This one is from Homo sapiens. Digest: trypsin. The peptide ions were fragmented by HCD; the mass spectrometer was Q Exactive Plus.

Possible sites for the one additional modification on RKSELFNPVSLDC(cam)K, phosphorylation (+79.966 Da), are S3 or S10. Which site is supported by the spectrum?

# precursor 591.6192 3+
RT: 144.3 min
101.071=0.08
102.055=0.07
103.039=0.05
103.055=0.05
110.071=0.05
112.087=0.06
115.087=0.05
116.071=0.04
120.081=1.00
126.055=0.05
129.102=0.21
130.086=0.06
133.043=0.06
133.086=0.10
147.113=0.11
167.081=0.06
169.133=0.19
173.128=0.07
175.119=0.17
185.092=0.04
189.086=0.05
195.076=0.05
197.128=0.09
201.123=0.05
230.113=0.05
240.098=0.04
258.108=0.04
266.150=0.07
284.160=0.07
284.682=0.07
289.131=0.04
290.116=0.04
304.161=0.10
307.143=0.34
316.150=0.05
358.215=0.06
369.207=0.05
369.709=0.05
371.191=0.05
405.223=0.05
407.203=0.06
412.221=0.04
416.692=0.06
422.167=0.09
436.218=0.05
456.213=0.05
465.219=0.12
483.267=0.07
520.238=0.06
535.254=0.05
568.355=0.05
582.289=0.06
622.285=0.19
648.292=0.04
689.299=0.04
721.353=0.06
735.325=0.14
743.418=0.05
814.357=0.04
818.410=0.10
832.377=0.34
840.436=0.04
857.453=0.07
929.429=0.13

The ion evidence from y5 at 622.285, y6 at 721.353 and y7 at 818.410 matches a modified S3 and not a modification on S10. The answer is S3, corresponding to RKS(ph)ELFNPVSLDC(cam)K.

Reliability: 99%
Ions assigned:
102.055	immonium E
112.087	immonium R-NH3
120.081	immonium F
129.102	y1-H2O
130.086	y1-NH3
133.043	immonium C(cam)
147.113	y1
266.150	internal-PVS-H2O
284.160	internal-PVS
289.131	y2-H2O
290.116	y2-NH3
307.143	y2
316.150	internal-SLD
422.167	y3
483.267	b4-H3PO4
535.254	y4
622.285	y5
721.353	y6
743.418	b6-H3PO4
818.410	y7